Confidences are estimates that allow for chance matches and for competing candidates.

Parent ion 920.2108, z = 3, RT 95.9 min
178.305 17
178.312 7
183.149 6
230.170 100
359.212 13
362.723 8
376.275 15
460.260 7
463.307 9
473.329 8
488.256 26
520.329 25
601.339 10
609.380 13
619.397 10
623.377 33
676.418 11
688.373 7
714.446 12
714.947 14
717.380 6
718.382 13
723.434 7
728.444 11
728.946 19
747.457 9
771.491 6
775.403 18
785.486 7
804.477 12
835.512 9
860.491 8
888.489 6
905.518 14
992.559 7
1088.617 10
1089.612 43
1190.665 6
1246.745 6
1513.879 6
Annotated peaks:
y1 376.275
y2 463.307
y3 520.329
y4 619.397
y5 676.418
y6 747.457
y7 804.477
y8 905.518
y9 992.559
y10 1089.612
y11 1190.665
y14 1513.879
b1 359.212
b2 488.256
b3 601.339
b4 688.373
b5 775.403
b6 888.489
b7++ 623.377
b9++ 728.444
b11++ 835.512
a2 460.260
a6 860.491
cleaved tag 230.170
Top hit: [TMT6plex]-EELSSLK[TMT6plex]PILTPSTGAGVGSK[TMT6plex]
Confidence: firm, 99%
Modified residues: a TMT 6/10/11-plex tag on the N-terminus, a TMT 6/10/11-plex tag on K7 and a TMT 6/10/11-plex tag on K21
Elemental formula: C114[13C]12H215N26[15N]3O38
Theoretical neutral mass: 2757.6096 Da
Error: +0.3 ppm
Explained intensity: 72%
Cleavages seen: 19 of 20
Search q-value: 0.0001
Source protein: Collagen alpha-3(VI) chain (Col6a3, E9PWQ3)
Protein positions: 1208-1228
Species: Mus musculus
Residues the ladder does not order: P8-I9

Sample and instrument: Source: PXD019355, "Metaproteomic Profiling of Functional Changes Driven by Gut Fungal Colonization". The analysed material came from Mus musculus. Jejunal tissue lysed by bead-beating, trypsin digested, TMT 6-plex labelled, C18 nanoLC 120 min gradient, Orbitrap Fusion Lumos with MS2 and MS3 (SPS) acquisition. Conditions of this sample: material: jejunal tissue. Protein digestion was performed with trypsin. Peptides were fragmented with HCD and the spectra were recorded on Orbitrap Fusion Lumos.